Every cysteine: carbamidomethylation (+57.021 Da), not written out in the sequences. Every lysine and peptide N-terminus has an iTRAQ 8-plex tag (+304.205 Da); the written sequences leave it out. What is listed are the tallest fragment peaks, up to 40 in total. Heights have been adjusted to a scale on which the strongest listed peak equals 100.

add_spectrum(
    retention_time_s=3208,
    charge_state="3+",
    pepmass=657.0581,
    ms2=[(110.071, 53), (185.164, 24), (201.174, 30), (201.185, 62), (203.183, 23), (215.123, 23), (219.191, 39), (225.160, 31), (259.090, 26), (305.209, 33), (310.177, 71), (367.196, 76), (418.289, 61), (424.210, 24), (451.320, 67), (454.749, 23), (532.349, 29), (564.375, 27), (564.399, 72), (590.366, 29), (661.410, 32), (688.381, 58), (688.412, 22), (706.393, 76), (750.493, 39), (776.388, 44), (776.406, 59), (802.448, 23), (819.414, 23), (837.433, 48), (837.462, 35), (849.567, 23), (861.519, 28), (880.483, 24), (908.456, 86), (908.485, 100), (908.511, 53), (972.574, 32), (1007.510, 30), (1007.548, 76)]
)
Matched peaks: b6 (908.49), b4 (706.39), b7 (1007.55), y2 (564.40), y1 (451.32), b1 (418.29), b4-H2O (688.38), b5 (837.43), y4 (750.49), whole tag (305.21), b2 (532.35), a6 (880.48), y5 (849.57), b5-H2O (819.41)
Sequence: INSSMAVLVSVLK
Estimated probability: 99%
Competing matches: none in contention
Modified residues: only the fixed ones; Theoretical neutral mass: 1968.1903 Da; Matched intensity: 42%; Cleavages seen: 10 of 12; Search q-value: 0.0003; Order not fixed by the main ion series: S10-V11

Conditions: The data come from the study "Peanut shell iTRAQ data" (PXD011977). Source species: Arachis hypogaea. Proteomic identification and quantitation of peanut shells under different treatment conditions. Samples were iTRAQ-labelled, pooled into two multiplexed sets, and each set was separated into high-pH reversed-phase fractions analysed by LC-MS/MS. Conditions of this sample: run type: fraction series; material: shell; extract: high-pH reversed-phase peptide fraction; itraq channels: mixed treatment conditions. Proteolytic enzyme: trypsin. The instrument in this experiment was TripleTOF 5600.